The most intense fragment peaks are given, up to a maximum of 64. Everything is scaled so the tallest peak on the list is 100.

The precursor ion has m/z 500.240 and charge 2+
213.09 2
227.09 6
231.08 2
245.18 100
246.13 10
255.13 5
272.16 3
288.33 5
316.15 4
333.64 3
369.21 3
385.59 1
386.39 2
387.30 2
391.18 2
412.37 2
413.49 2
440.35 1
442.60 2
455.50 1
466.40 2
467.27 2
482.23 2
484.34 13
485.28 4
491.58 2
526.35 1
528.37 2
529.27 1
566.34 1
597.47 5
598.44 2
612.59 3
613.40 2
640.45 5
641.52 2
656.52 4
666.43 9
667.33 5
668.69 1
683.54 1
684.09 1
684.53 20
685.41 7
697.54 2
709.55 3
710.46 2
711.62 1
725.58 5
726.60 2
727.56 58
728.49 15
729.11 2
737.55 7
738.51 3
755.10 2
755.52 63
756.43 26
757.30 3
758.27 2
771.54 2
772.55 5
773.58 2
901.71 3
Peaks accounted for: {"245.18": "y2+ +PE", "316.15": "y3+ +A", "272.16": "b2+ +DR", "369.21": "b3+ +P", "484.34": "b4+ +D", "597.47": "b5+ +L", "684.53": "b6+ +S", "755.52": "b7+ +A", "255.13": "b2-NH3+", "467.27": "b4-NH3+", "666.43": "b6-H2O+", "737.55": "b7-H2O+", "656.52": "a6+", "485.28": "b4+ iso1", "598.44": "b5+ iso1", "685.41": "b6+ iso1", "756.43": "b7+ iso1"}
Top candidate: DRPDLSAPE - near certain
Elemental formula: C41H66N12O17 | Explained intensity: 59% | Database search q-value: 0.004 | Neutral mass: 998.465 Da | Order not fixed by the main ion series: D1-R2, P8-E9

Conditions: The sample was obtained from Arabidopsis thaliana. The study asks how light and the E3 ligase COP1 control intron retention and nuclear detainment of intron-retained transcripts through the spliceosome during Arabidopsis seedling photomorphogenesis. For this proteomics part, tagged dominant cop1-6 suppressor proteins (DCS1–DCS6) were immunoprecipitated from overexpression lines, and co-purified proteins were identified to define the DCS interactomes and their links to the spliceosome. Conditions of this sample: genotype: DCS4 overexpression (Flag tag); treatment: immunoprecipitation bait DCS4 (Flag tag). The protein sample was treated with trypsin for digestion. Measured on Orbitrap Fusion (HCD). Fragment m/z values are accurate only to about 0.5.